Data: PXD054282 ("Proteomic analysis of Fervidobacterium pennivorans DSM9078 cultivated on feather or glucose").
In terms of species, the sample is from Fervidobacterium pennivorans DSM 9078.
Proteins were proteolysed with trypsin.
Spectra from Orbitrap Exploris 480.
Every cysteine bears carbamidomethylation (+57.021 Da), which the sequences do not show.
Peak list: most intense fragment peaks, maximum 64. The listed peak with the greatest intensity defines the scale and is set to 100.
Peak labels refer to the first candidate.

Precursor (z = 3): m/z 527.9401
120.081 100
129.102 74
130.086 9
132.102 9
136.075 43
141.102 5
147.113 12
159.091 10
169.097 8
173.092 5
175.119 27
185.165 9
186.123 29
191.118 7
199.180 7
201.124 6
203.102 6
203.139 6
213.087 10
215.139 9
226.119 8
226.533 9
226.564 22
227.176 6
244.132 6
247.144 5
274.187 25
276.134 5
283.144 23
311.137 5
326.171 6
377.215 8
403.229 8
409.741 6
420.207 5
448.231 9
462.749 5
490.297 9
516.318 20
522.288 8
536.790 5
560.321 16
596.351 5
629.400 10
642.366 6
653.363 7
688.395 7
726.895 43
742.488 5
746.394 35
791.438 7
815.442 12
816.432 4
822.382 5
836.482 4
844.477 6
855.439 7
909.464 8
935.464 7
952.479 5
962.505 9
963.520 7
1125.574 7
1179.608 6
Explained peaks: {"147.113": "y1 +K", "815.442": "y7", "962.505": "y8 +F", "1125.574": "y9 +Y", "129.102": "y1-H2O", "130.086": "y1-NH3", "311.137": "b3-H2O", "186.123": "a2", "120.081": "F immonium", "136.075": "Y immonium"}
Proposed peptide: NVDKYFGDFHVLK (favoured)
Neutral mass: 1580.798 Da